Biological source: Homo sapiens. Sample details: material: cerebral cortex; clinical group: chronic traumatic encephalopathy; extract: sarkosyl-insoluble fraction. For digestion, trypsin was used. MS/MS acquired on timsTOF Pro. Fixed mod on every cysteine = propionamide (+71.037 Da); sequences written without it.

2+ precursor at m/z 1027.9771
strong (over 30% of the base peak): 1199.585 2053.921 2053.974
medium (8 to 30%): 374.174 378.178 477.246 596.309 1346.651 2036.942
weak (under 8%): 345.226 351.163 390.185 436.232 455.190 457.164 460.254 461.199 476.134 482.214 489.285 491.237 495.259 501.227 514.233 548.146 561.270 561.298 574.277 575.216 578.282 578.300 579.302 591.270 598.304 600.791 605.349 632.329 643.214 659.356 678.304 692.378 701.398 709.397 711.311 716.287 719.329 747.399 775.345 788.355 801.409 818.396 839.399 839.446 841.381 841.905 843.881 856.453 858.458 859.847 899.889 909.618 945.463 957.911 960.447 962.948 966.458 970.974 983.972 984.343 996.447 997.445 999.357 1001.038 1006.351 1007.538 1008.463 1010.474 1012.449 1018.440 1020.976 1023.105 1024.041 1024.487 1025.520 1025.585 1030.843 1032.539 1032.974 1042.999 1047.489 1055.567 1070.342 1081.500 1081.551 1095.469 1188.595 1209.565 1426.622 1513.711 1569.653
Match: MELLGCELSGCSEPLGM[Oxidation]K
Conf.: high
Other candidates: none
Calculated mass: 2053.9193 Da; Error: +9.9 ppm; Cleavages seen: 5 of 17; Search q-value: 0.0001; Source protein: EGF-like repeat and discoidin I-like domain-containing protein 3 (EDIL3, O43854); Protein positions: 309-326; Taxon: Homo sapiens; Measured neutral mass: 2053.940 Da
Peaks accounted for: 351.163 [y(3) +GM[Oxidation]K], 561.298 [y(5) +PL], 1008.463 [y(9)], 1095.469 [y(10) +S], 841.381 [y(15)++], 374.174 [b(3) +MEL], 960.447 [b(8)], 1047.489 [b(9) +S]